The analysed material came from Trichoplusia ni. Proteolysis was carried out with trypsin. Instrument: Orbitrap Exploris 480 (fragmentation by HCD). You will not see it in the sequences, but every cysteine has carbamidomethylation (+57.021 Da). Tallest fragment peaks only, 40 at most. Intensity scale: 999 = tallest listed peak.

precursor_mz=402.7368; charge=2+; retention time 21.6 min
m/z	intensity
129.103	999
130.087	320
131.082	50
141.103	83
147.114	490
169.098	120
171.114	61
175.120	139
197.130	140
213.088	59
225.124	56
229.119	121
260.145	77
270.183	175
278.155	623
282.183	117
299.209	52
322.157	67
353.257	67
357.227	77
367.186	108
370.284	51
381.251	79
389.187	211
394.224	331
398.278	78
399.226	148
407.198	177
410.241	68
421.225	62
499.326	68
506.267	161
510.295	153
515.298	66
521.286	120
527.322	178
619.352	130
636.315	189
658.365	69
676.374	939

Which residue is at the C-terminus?
Lysine (K).

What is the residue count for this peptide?
7 residues long.

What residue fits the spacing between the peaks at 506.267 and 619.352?
Between the peaks lies a gap of 113.085, matching leucine or isoleucine (L/I), for which the residue mass is 113.084.

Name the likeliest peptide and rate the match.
{"KGLVEMK": "99%"}

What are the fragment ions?
y1 (147.114), y2 (278.155), y3 (407.198), y4 (506.267), y5 (619.352), y6 (676.374), b3 (299.209), b4 (398.278), b5 (527.322), b6 (658.365), y1-H2O (129.103), y1-NH3 (130.087), y2-H2O (260.145), y3-H2O (389.187), b2-NH3 (169.098), b3-NH3 (282.183), b4-NH3 (381.251), b5-NH3 (510.295), a4 (370.284), a5 (499.326), prec-NH3++ (394.224), internal GL (171.114), internal VE (229.119), internal GLV (270.183), internal GLVE (399.226)